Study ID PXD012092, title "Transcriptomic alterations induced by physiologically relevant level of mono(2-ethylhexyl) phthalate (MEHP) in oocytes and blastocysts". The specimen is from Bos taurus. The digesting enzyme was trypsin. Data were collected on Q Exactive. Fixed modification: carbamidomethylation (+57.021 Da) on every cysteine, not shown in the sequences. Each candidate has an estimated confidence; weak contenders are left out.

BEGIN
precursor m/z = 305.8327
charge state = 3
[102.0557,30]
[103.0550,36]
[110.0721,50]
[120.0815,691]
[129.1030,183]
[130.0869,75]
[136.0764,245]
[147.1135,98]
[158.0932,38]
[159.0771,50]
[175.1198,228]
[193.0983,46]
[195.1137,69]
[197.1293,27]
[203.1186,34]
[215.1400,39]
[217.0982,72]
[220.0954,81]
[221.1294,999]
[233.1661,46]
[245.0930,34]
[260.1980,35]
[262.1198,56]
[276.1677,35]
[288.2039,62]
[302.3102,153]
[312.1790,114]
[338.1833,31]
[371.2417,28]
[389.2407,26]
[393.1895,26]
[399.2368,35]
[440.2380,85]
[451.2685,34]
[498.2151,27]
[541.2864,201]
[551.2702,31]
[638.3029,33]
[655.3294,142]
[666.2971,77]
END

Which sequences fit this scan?
LFNTQHR (high)

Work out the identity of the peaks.
110.07 = immonium H, 120.08 = immonium F, 158.09 = y1-NH3, 175.12 = y1, 233.17 = a2, 312.18 = y2, 393.19 = y6-NH3++, 440.24 = y3, 541.29 = y4, 638.30 = y5-NH3, 655.33 = y5

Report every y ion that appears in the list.
y1, y2, y3, y4 and y5.